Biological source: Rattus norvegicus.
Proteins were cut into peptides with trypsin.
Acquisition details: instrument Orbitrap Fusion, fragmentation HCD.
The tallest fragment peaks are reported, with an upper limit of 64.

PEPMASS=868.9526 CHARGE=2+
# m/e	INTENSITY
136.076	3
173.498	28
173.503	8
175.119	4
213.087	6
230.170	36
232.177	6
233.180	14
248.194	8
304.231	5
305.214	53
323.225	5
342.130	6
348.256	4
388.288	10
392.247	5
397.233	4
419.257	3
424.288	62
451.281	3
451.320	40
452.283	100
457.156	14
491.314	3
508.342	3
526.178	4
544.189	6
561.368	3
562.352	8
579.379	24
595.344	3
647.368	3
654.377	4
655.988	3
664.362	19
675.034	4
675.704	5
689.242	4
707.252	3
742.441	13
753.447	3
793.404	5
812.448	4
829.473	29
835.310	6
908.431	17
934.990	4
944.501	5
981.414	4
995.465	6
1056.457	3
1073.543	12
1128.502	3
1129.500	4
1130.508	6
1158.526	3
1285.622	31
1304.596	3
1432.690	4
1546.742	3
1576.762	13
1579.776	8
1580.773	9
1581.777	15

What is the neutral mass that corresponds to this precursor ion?
Evaluating 2 × (m/z − 1.00728) gives 1735.891 Da.

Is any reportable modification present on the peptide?
Yes, it carries a TMTpro tag on the N-terminus and a TMTpro tag on K9.

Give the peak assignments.
mz,ion
136.08,immonium Y
213.09,internal PD
305.21,intact tag
342.13,internal PDE
424.29,a1
451.32,y1
452.28,b1
457.16,internal PDED
544.19,internal PDEDS
561.37,y2-H2O
562.35,y2-NH3
579.38,y2
664.36,b3
707.25,internal PDEDSY
742.44,y3
793.40,b4
812.45,y4-NH3
829.47,y4
908.43,b5
944.50,y5
995.47,b6
1073.54,y6
1158.53,b7
1285.62,y8

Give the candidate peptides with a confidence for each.
(tmtpro)-FPDEDSYQK(tmtpro)
How sure: 0.99
Runners-up: n/a

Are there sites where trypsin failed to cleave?
Zero missed sites.

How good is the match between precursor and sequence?
Error -0.4 ppm vs. calculated m/z 868.9530.